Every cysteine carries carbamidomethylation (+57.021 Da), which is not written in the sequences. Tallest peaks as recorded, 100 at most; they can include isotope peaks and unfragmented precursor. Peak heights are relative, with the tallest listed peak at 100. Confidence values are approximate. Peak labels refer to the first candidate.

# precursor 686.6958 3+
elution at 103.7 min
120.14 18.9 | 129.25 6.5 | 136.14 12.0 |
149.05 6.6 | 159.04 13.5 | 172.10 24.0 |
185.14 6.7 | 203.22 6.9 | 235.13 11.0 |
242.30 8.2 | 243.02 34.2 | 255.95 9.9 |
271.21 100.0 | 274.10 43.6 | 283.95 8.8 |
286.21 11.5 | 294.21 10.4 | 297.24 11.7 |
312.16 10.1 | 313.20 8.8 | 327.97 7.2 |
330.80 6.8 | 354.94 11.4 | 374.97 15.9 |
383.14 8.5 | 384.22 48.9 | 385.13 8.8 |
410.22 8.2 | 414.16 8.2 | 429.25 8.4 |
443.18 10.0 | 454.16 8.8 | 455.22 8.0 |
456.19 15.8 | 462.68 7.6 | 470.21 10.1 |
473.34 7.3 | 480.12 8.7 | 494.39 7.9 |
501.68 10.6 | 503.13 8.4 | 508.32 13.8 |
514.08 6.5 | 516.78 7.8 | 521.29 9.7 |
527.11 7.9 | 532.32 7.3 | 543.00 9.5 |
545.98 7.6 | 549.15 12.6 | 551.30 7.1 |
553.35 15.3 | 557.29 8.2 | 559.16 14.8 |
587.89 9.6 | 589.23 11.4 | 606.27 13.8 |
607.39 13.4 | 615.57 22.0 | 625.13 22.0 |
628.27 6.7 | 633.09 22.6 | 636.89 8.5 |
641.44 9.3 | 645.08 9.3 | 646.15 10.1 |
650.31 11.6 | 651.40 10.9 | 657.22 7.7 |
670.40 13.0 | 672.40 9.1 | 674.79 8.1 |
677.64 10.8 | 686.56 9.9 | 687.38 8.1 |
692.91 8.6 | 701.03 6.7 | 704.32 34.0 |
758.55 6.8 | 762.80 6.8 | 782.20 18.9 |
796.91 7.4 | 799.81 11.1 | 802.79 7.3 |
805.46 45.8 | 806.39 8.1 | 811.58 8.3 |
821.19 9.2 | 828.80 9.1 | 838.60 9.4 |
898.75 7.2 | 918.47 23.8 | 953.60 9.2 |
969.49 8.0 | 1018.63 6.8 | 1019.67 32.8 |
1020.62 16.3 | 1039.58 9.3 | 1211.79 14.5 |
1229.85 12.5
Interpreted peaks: 274.10 y2+ | 589.23 y5+ | 704.32 y6+ | 805.46 y7+ | 918.47 y8+ | 1019.67 y9+ | 615.57 y11++ | 172.10 b2+ | 271.21 b3+ | 384.22 b4+ | 758.55 b8+ | 1039.58 b11+ | 243.02 a3+ | 385.13 b4+ iso1 | 806.39 y7+ iso1 | 1020.62 y9+ iso1
Candidate: (+43.01)-GAVIATSDAPLTLTDSLDVR
Chance of being right: 90%
Mods: carbamylation on the N-terminus | Chemical formula: C87H148N24O33 | Calculated monoisotopic mass: 2057.0641 Da | Bond coverage: 11 of 19 | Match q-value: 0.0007

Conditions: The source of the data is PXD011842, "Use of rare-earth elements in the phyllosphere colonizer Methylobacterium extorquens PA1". Organism(s): Methylorubrum extorquens PA1. Conditions of this sample: strain: PA1; material: bacterial cells. Enzymatic digestion was performed using trypsin. Fragmentation was carried out by HCD, with Orbitrap Fusion as the instrument. Fragment masses are of low resolution, good to about 0.5 m/z.